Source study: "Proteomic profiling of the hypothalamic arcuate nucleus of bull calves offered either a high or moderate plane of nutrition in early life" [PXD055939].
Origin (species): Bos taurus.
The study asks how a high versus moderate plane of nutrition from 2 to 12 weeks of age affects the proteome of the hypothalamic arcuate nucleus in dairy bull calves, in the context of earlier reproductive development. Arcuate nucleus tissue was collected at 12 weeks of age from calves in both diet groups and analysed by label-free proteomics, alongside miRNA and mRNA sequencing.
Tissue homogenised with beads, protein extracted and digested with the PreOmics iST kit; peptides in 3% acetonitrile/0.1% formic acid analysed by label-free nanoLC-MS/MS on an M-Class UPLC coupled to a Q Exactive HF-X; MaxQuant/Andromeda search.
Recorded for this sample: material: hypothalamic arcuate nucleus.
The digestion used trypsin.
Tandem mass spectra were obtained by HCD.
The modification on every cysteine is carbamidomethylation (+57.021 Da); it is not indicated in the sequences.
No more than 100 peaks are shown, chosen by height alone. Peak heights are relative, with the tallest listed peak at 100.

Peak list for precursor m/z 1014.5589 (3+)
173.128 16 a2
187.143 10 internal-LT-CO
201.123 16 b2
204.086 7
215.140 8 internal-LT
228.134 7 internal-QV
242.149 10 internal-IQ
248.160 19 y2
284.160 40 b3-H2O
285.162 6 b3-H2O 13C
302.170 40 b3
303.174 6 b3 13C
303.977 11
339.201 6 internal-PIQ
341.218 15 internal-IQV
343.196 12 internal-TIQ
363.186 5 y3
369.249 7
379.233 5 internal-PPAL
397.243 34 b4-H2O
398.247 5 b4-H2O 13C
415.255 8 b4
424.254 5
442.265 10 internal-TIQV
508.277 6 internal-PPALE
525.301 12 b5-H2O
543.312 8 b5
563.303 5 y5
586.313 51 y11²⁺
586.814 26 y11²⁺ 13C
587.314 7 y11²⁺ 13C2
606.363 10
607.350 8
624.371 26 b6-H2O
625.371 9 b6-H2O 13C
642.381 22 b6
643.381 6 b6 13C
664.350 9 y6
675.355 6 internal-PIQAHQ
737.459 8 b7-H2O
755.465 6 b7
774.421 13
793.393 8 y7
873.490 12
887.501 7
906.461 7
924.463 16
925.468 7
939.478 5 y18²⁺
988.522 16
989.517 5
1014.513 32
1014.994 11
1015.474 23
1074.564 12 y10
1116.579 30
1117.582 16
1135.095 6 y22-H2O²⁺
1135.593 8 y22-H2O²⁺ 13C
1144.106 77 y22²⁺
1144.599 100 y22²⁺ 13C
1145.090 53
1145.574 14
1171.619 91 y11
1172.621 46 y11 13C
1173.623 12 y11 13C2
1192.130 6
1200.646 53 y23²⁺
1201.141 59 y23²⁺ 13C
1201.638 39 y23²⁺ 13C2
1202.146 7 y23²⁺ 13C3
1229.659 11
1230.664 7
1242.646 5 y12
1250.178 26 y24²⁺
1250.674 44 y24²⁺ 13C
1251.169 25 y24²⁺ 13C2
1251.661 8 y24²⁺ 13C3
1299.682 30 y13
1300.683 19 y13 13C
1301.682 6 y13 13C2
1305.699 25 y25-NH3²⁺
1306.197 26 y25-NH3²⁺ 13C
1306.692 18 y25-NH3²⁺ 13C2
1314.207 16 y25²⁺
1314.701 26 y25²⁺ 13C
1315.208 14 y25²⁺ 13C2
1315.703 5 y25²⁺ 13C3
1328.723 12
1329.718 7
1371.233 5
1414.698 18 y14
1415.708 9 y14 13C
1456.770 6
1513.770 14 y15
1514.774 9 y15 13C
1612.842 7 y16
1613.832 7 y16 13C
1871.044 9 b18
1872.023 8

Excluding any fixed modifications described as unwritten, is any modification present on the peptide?
No modifications to list.

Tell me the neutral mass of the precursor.
It comes to 3040.655 Da, via (m/z − 1.00728) × 3.

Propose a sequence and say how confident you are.
SLTIQVIPIQAHQVVDGAPPALETSLDTK
Estimated confidence: high, 99%
Other candidates: none